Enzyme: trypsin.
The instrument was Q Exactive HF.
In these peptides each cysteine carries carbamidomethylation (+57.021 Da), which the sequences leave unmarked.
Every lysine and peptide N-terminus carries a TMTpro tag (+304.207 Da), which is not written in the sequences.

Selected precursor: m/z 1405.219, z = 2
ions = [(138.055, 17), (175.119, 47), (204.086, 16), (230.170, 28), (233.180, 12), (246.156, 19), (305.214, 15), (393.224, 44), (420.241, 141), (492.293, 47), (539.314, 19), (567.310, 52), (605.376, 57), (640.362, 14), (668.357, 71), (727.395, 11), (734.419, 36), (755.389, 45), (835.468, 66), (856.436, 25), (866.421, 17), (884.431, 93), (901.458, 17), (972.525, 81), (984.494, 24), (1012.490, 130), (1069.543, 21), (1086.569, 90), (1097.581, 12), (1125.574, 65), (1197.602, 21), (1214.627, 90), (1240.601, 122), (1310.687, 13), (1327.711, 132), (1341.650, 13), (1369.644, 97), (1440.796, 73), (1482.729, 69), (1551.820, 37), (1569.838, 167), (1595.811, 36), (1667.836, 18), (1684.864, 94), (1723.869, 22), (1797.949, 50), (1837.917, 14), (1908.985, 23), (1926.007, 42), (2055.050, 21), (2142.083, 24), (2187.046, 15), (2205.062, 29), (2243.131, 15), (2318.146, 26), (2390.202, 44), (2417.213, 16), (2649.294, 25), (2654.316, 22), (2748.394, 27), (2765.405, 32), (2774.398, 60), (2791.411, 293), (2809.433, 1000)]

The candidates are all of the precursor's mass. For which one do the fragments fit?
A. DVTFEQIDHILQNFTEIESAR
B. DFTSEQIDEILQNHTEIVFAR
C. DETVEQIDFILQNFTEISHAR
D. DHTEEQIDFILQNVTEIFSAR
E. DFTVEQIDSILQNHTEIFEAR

Option B. b and y ions matched: 4 for A, 36 for B, 4 for C, 4 for D and 8 for E.

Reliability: high
Explained peaks: 175.12 [y1]; 246.16 [y2]; 393.22 [y3]; 492.29 [y4]; 605.38 [y5]; 734.42 [y6]; 835.47 [y7]; 972.53 [y8]; 1086.57 [y9]; 1214.63 [y10]; 1327.71 [y11]; 1440.80 [y12]; 1569.84 [y13]; 1684.86 [y14]; 1797.95 [y15]; 1926.01 [y16]; 2055.05 [y17]; 2142.08 [y18]; 2243.13 [y19]; 2390.20 [y20]; 420.24 [b1]; 567.31 [b2]; 668.36 [b3]; 755.39 [b4]; 884.43 [b5]; 1012.49 [b6]; 1125.57 [b7]; 1240.60 [b8]; 1369.64 [b9]; 1482.73 [b10]; 1595.81 [b11]; 1723.87 [b12]; 1837.92 [b13]; 2205.06 [b16]; 2318.15 [b17]; 2417.21 [b18]; 1069.54 [y9-NH3]; 1197.60 [y10-NH3]; 1310.69 [y11-NH3]; 1551.82 [y13-H2O]; 1667.84 [y14-NH3]; 1908.99 [y16-NH3]; 866.42 [b5-H2O]; 2187.05 [b16-H2O]; 539.31 [a2]; 640.36 [a3]; 727.40 [a4]; 856.44 [a5]; 984.49 [a6]; 1097.58 [a7]; 1341.65 [a9]; 2809.43 [prec]; 305.21 [tag ion]